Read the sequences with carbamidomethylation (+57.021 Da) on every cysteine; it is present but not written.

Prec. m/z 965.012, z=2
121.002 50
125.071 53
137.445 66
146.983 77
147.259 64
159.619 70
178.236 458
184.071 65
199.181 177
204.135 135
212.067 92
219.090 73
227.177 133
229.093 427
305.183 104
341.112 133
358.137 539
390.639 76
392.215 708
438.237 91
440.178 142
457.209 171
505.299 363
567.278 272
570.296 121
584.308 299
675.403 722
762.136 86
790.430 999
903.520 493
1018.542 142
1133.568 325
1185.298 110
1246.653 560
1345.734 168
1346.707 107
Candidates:
1. LINNEVLDDIN[+0.9840]GIISTGK, probability 99%
Elemental formula: C83H141N21O31 | Theoretical neutral mass: 1928.0102 Da | Explained intensity: 74% | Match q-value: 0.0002 | Source protein: Serine/threonine-protein kinase RIO3 (LOC113503675, A0A7E5WN18) | Stretches of unproven order: N3-E5, G12-I13, G17-K18
Annotation:
| m/z | ion |
|---|---|
| 790.430 | y8 |
| 675.403 | y7 |
| 392.215 | y4 |
| 1246.653 | y12 |
| 358.137 | NNE internal |
| 903.520 | y9 |
| 229.093 | NN internal |
| 505.299 | y5 |
| 1133.568 | y11 |
| 584.308 | b5 |
| 199.181 | a2 |
| 1345.734 | y13 |
| 1018.542 | y10 |
| 204.135 | y2 |
| 227.177 | b2 |
| 305.183 | y3 |
| 438.237 | b4-NH3 |

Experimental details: Species in the dataset: Spodoptera frugiperda and Trichoplusia ni. The sample: strain: High Five; material: cells; extract: tryptic peptides, high pH reversed-phase prefractionated; method: MaxQuant Andromeda peak list, HCD FTMS. The digesting enzyme was trypsin. Fragment peaks have been charge-reduced to 1+ wherever their charge could be determined.